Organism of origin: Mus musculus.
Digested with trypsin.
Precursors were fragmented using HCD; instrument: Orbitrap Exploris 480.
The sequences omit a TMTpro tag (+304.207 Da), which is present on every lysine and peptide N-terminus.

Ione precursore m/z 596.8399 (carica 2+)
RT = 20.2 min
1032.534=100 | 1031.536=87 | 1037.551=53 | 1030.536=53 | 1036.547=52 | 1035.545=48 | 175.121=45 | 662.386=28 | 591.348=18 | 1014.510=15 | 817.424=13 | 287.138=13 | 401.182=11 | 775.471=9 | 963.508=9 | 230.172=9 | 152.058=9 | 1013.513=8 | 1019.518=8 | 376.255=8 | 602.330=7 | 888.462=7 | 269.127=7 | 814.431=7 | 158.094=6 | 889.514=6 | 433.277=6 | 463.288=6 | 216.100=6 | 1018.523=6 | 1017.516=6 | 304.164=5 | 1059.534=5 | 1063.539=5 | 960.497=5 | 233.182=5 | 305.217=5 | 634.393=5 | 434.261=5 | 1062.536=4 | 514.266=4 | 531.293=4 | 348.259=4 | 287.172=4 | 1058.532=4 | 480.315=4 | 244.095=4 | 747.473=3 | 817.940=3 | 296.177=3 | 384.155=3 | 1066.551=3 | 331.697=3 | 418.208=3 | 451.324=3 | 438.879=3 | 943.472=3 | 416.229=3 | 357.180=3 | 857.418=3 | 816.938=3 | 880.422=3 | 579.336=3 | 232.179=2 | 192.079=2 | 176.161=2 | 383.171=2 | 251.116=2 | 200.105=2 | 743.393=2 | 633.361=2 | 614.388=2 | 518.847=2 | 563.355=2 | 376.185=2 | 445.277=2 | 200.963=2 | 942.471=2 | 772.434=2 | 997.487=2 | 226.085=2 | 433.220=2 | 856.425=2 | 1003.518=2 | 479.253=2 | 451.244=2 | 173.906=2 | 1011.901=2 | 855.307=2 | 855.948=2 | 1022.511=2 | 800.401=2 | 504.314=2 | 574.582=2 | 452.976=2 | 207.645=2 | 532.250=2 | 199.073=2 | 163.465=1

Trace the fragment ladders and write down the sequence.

From precursor m/z 596.8399 and charge 2+, the neutral mass comes to 1191.665 Da.

We read the y series from the C-terminus, starting from water plus a proton (19.018):
y1 175.121: +156.103 = R
y2 304.164: +129.043 = E
y3 418.208: +114.044 = N
y4 531.293: +113.085 = L/I
y5 602.330: +71.037 = A
y7 817.424: +215.094 = a gap that could be N + T, or Q + S
MH+ - last y ion: 375.25 = A with the terminal +304.21

b ions: N-terminus first, starting mass one proton (1.007):
b1 376.255: +375.248 = A with the terminal +304.21
b2 463.288: +87.033 = S
b3 591.348: +128.060 = Q
b4 662.386: +71.038 = A
b5 775.471: +113.085 = L/I
b6 889.514: +114.043 = N
Interval from the last b ion to the full peptide (MH+ less H2O): 285.15 = a gap that could be E + R, or V + W

Result: ASQALNER, 1191.653 Da (calculated). The steps do not tell L from I, so the letters chosen there are not shown by the ladders.

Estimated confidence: 99%
Assigned peaks:
175.121	y1
662.386	b4
591.348	b3
817.424	y7
287.138	y2-17
401.182	y3-17
775.471	b5
376.255	b1
602.330	y5
158.094	y1-17
889.514	b6
463.288	b2
304.164	y2
305.217	whole tag
634.393	a4
514.266	y4-17
531.293	y4
348.259	a1
747.473	a5
418.208	y3
357.180	internal-LNE
563.355	a3
445.277	b2-18
800.401	y7-17